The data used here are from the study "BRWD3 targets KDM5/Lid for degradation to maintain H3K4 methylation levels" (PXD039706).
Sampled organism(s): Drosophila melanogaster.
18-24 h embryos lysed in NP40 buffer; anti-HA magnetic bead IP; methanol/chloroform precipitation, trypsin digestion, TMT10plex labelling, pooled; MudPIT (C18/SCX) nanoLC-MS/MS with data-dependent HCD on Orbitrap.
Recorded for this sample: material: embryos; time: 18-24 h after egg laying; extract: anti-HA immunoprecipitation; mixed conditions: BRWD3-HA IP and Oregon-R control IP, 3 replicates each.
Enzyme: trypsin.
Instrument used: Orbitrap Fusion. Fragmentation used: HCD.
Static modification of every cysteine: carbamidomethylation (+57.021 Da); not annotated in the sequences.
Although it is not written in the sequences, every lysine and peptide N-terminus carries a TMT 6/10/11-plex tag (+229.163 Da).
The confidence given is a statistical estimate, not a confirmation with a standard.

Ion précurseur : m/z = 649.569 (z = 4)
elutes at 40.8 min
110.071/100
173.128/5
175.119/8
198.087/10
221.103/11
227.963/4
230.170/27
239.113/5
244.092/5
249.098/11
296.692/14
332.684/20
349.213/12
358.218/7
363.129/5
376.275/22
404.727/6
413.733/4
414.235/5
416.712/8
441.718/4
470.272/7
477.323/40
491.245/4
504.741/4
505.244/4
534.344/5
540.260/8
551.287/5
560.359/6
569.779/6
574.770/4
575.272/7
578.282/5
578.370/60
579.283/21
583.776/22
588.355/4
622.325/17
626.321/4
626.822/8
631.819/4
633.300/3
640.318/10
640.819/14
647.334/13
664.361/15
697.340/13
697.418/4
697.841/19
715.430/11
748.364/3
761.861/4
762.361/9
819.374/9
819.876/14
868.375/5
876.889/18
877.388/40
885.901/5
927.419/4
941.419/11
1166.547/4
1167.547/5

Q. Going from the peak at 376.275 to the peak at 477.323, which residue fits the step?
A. The gap equals 101.048 and corresponds to threonine (T), which has a residue mass of 101.048.

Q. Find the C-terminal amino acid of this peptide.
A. Residue: lysine (K).

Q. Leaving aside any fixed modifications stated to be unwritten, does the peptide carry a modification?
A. Modifications to report: none.

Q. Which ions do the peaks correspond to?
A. {"immonium H": 110.07, "int HT-H2O": 221.10, "tag ion": 230.17, "int HT": 239.11, "int NE": 244.09, "b3 2+": 332.68, "y4-H2O 2+": 349.21, "y4 2+": 358.22, "y1": 376.28, "y5-NH3 2+": 413.73, "y2": 477.32, "b6 2+": 504.74, "b6 2+ 13C": 505.24, "b7 2+": 540.26, "y3-H2O": 560.36, "b8-H2O 2+": 574.77, "y3": 578.37, "b8 2+": 583.78, "b9 2+": 640.32, "b9 2+ 13C": 640.82, "b3-NH3": 647.33, "b3": 664.36, "b10 2+": 697.34, "y4-H2O": 697.42, "b10 2+ 13C": 697.84, "y4": 715.43, "b11 2+": 761.86, "b12 2+": 819.37, "b12 2+ 13C": 819.88, "b13-NH3 2+": 868.38, "b13 2+": 876.89, "b8": 1166.55, "b8 13C": 1167.55}

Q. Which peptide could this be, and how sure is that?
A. YRDPCSASLNEDDQHTTK (0.99)

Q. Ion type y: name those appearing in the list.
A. y1, y2, y3 and y4.

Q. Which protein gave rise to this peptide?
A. Doublesex cognate 73A (dsx-c73A, Q9VV62), residues 540 to 557.